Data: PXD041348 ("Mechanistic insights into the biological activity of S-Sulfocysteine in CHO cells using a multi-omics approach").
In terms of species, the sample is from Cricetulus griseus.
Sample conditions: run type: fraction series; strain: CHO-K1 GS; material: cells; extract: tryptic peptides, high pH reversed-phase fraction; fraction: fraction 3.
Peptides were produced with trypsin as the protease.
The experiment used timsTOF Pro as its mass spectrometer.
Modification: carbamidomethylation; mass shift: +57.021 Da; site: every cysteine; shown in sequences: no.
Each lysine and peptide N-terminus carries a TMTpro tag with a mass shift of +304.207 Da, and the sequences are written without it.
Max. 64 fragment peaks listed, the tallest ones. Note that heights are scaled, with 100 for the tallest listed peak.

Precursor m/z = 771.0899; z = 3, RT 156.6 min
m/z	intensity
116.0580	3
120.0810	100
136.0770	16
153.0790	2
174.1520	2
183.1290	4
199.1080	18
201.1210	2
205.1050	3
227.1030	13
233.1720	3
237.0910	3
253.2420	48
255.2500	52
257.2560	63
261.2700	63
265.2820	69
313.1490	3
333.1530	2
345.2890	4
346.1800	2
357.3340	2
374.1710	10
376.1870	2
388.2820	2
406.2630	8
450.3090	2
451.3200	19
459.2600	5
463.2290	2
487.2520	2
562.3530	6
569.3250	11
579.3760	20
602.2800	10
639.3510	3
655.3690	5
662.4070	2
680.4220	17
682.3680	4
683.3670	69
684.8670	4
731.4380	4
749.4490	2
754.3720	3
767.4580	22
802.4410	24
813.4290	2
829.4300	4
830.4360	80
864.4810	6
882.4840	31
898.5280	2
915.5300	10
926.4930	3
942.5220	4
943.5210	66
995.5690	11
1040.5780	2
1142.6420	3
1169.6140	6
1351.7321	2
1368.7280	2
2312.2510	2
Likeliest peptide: TYNFLPEFLDSTQK (prob. 0.99)
Molecular formula: C95[13C]14H165N19[15N]4O31
Calculated mass: 2310.2393 Da
Error: +3.7 ppm
Share of listed intensity explained: 62%
Backbone bonds with an ion: 13 of 13
Species: Cricetulus griseus
Neutral mass: 2310.248 Da
Stretches of unproven order: none
Peak identities: 120.0810 F immonium, 830.4360 b4, 683.3670 b3, 943.5210 b5, 882.4840 y5, 802.4410 a4, 767.4580 y4, 579.3760 y2, 451.3200 y1, 199.1080 internal PE-CO, 680.4220 y3, 136.0770 Y immonium, 227.1030 internal PE, 995.5690 y6, 569.3250 b2, 374.1710 internal PEF, 915.5300 a5, 602.2800 internal PEFLD, 406.2630 b1, 562.3530 y2-NH3, 864.4810 y5-H2O, 1169.6140 b7, 655.3690 a3, 684.8670 y9++, 1142.6420 y7, 926.4930 b5-NH3, 749.4490 y4-H2O, 1368.7280 y9, 487.2520 internal FLPE, 1040.5780 b6, 376.1870 internal FLD